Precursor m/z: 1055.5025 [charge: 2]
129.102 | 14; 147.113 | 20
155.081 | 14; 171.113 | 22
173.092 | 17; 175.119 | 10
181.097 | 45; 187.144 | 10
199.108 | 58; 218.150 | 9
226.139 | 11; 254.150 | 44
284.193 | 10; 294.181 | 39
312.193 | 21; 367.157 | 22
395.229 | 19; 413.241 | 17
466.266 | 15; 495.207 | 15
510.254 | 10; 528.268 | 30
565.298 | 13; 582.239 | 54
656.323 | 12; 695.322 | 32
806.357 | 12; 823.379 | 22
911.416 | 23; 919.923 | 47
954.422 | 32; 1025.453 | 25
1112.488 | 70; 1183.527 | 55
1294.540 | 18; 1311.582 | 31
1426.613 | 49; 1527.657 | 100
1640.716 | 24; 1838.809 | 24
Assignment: ATVPTITDQASAMQLSQC[Methylthio]AK [very high, 99%]
Modifications: methylthio (MMTS) blocking on C18; Elemental formula: C86H148N24O31S3; Monoisotopic mass: 2108.9904 Da; Share of listed intensity explained: 83%; Bond coverage: 15 of 19; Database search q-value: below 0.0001; Protein's organism: Gallus gallus
Fragment matches: 1527.657 is y14+ | 1112.488 is y10+ | 199.108 is int PT | 1183.527 is y11+ | 582.239 is y5+ | 1426.613 is y13+ | 919.923 is y17++ | 181.097 is int PT-H2O | 254.150 is b3-H2O+ | 294.181 is int PTI-H2O | 695.322 is y6+ | 954.422 is y8+ | 1311.582 is y12+ | 528.268 is int PTITD | 1025.453 is y9+ | 911.416 is y17-NH3++ | 171.113 is int PT-CO | 823.379 is y7+ | 312.193 is int PTI | 147.113 is y1+ | 173.092 is b2+ | 413.241 is int PTIT | 495.207 is y4+ | 155.081 is b2-H2O+ | 129.102 is y1-H2O+ | 656.323 is int PTITDQ | 806.357 is y7-NH3+ | 218.150 is y2+

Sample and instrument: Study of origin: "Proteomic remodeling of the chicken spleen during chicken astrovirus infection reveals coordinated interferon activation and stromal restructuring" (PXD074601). The biological source of the sample is Gallus gallus. Recorded for this sample: strain: specific-pathogen-free White Leghorn; material: spleen; time: 4 days post-infection. The proteins had been digested by trypsin. Instrument of acquisition: Q Exactive.